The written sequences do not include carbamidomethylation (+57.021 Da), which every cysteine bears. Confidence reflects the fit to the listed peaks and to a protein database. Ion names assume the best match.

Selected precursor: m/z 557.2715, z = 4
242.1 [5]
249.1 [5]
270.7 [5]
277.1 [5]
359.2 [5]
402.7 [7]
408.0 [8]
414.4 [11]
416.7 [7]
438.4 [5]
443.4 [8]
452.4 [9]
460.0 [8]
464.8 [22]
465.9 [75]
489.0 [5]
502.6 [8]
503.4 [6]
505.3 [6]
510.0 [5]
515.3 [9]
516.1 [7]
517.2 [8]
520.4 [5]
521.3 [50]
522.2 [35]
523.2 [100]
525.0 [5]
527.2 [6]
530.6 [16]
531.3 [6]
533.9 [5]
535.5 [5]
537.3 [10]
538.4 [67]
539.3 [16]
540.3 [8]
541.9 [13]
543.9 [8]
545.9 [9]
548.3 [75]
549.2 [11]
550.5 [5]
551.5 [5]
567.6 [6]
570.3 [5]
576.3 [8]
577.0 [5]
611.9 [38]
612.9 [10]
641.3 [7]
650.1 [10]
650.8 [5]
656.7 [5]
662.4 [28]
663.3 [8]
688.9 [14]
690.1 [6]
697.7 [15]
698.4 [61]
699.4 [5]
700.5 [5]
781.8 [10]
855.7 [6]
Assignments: 414.4 [y8^2], 464.8 [y9^2 +T], 538.4 [y10^2 +F], 611.9 [y11^2 +F], 697.7 [y13^2 +AT], 465.9 [y13^3], 452.4 [b8^2], 650.1 [b11^2 +TFF], 700.5 [b12^2 +T], 523.2 [y5-NH3], 688.9 [y13-H2O^2], 662.4 [y12^2 or y18^3]
Putative peptide: LKEEFGQATFFTATDGNHGR, 90%
PTMs: none | Formula: C98H144N28O32 | Calculated monoisotopic mass: 2225.0501 Da | Error: +3.0 ppm | Intensity explained: 41% | Bond coverage: 6 of 19 | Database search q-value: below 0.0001 | Precursor neutral mass: 2225.057 Da

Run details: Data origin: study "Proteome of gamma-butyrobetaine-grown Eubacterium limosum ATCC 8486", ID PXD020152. The sample was obtained from Eubacterium limosum. Experimental condition: strain: ATCC 8486; genome: CP019962.1; material: cells; treatment: gamma-butyrobetaine as growth substrate; dose: 50 mM; medium: defined anaerobic low salt medium. The proteins had been digested by trypsin. Acquired on Orbitrap Fusion. MS2 resolution: low (0.5 m/z tolerance).